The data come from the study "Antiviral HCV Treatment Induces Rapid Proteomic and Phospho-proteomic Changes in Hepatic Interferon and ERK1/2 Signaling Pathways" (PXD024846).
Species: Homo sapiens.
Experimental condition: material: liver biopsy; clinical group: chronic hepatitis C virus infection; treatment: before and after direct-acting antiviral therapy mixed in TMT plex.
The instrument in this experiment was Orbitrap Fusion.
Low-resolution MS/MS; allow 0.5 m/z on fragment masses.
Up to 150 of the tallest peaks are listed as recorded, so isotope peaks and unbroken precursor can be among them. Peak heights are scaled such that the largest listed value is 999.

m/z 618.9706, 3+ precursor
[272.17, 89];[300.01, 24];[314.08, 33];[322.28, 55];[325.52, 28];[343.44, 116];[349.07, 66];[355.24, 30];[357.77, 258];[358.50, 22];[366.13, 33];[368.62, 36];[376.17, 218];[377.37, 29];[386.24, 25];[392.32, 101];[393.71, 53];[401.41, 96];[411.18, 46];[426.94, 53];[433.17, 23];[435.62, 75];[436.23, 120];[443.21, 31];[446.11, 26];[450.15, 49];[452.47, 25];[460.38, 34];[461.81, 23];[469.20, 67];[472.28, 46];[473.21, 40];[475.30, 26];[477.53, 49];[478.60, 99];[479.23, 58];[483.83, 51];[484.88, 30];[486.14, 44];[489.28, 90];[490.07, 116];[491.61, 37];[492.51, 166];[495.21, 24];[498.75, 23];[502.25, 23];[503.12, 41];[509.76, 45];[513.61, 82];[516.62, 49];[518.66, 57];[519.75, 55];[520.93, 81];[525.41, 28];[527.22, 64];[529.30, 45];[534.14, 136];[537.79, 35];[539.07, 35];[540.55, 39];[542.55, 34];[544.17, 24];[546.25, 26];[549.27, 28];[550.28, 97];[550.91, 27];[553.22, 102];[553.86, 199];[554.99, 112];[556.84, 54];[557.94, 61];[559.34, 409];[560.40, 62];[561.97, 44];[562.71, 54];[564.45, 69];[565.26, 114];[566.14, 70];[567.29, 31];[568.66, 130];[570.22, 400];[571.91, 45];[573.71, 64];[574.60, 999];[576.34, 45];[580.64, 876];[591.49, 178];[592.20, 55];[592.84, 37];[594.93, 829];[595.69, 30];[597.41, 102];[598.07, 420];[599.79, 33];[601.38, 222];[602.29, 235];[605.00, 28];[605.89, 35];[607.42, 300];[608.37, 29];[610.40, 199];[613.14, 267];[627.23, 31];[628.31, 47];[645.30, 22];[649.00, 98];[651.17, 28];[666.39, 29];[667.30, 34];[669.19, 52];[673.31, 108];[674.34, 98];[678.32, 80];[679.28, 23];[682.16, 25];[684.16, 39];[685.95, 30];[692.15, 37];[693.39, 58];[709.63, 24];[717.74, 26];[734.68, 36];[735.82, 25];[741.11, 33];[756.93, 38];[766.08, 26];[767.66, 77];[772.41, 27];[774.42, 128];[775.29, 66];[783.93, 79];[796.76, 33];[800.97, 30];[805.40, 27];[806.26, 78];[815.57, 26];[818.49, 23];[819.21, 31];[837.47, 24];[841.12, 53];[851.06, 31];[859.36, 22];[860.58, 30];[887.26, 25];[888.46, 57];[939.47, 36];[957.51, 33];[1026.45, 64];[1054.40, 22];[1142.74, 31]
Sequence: [+229.1629]-LM[+15.9949]HSSS[+79.9663]LTNSSIPR
Confidence: 45%
Alternatives: [+229.1629]-LM[+15.9949]HSS[+79.9663]SLTNSSIPR (confidence 40%); [+229.1629]-LM[+15.9949]HS[+79.9663]SSLTNSSIPR (confidence 10%)
Protein match: 3',5'-cyclic-AMP phosphodiesterase 4D (PDE4D, Q08499) | Precursor neutral mass: 1853.890 Da
Explained peaks under the best match:
272.17,y2+
343.44,b1+
357.77,b4++
401.41,b5++
492.51,b7-H3PO4++
559.34,y5+
560.40,y5+ isotope
613.14,precursor-H2O+++
649.00,b9++
673.31,y6+
774.42,y7+
775.29,y7+ isotope